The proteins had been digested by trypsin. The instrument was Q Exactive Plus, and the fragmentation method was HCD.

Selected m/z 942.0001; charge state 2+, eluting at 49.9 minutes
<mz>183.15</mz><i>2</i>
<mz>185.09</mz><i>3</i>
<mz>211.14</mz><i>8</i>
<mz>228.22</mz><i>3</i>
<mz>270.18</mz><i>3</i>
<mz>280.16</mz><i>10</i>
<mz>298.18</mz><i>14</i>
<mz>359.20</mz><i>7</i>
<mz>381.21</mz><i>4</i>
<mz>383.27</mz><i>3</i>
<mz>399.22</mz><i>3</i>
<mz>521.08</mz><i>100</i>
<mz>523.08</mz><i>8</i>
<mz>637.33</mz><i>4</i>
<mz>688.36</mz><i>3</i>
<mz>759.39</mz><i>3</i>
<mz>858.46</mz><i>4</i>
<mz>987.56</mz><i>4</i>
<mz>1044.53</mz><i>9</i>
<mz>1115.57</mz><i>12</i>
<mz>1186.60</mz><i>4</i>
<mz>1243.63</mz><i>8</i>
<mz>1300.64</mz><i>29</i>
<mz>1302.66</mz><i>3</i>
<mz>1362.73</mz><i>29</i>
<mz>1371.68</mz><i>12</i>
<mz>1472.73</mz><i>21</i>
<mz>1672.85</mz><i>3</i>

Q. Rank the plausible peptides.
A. LPSITAGGAAADVASLESPR (confident)

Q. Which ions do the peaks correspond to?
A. y3 359.20; y6 688.36; y7 759.39; y8 858.46; y10 1044.53; y11 1115.57; y12 1186.60; y13 1243.63; y14 1300.64; y15 1371.68; y16 1472.73; y18 1672.85; b2 211.14; b3 298.18; b3-H2O 280.16; a2 183.15; a3 270.18; internal PS 185.09; internal PSIT 399.22

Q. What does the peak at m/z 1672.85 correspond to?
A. The peak at m/z 1672.85 comes from y18, that is, the last 18 residues (SITAGGAAADVASLESPR), charge 1+.

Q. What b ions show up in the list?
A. b2 and b3.

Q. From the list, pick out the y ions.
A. y3, y6, y7, y8, y10, y11, y12, y13, y14, y15, y16 and y18.

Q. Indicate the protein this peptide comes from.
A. Zinc metalloprotease (CCNA_03619, A0A0H3CCN8), residues 40 to 59.